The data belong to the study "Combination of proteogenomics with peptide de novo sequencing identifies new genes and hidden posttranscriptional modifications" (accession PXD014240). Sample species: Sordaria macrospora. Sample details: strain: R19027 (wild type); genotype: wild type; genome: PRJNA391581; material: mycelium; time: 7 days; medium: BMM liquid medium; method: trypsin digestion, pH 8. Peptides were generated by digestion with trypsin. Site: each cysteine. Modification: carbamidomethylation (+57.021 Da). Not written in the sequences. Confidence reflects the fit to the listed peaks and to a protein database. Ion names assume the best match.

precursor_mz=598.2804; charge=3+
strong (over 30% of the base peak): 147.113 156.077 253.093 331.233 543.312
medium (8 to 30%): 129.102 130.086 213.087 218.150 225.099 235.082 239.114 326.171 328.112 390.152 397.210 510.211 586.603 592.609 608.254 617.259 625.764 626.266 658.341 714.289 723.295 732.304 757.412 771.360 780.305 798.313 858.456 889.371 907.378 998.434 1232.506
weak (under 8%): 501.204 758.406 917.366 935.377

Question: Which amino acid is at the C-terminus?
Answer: Lysine, written K.

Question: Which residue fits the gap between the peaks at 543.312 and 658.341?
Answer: The gap is 115.029, which matches aspartate (D), residue mass 115.027.

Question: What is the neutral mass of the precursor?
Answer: 1791.819 Da, which is the difference m/z − 1.00728 multiplied by 3.

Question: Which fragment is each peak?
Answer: {"147.113": "y1 +K", "218.150": "y2 +A", "331.233": "y3 +L", "543.312": "y5 +PD", "658.341": "y6 +D", "757.412": "y7 +V", "858.456": "y8 +T", "253.093": "b2 +HN(deam)", "390.152": "b3 +H", "798.313": "b7", "935.377": "b8 +H", "625.764": "b11^2+ +TVD", "129.102": "y1-H2O", "130.086": "y1-NH3", "235.082": "b2-H2O", "780.305": "b7-H2O", "917.366": "b8-H2O", "1232.506": "b11-H2O", "723.295": "b13-NH3^2+", "225.099": "a2", "907.378": "a8", "592.609": "precursor-NH3^3+", "213.087": "int DP", "239.114": "int HT", "326.171": "int PDL", "328.112": "int DPD", "397.210": "int PDLA"}

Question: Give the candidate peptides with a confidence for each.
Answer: HN(deam)HTYGSHTVDPDLAK
Chance of being right: 95%
Could also be: -